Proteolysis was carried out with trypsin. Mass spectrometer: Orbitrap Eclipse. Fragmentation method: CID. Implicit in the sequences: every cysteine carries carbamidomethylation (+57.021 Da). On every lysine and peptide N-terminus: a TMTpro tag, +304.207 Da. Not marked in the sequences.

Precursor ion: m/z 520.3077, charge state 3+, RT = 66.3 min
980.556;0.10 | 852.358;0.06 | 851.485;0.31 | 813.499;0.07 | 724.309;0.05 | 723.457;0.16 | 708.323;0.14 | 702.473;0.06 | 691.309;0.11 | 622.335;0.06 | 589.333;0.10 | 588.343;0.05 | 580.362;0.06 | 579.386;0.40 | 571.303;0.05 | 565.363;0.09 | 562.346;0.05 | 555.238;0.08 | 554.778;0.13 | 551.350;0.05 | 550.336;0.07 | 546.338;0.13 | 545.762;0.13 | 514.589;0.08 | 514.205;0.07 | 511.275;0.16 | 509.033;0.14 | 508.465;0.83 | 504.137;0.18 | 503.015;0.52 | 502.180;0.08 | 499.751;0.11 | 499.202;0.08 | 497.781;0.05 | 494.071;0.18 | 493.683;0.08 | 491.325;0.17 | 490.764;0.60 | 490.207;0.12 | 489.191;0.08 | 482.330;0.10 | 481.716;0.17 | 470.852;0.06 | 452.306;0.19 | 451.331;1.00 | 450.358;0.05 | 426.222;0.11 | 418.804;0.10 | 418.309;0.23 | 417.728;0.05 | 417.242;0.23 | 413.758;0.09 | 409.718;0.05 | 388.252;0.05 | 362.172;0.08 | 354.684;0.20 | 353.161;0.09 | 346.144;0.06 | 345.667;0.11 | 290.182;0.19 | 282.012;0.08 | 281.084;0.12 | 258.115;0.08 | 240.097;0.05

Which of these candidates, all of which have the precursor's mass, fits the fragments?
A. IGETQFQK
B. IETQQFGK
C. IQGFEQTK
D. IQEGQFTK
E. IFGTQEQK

Best fit: E
The counts of b and y ions that match are 6 for A, 3 for B, 4 for C, 4 for D and 10 for E.

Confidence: near certain, 99%
Fragment annotation: y2++ at 290.18 | b1 at 418.31 | y1 at 451.33 | y6++ at 497.78 | y2-NH3 at 562.35 | b2 at 565.36 | y7++ at 571.30 | y2 at 579.39 | b4 at 723.46 | b5 at 851.49 | b6 at 980.56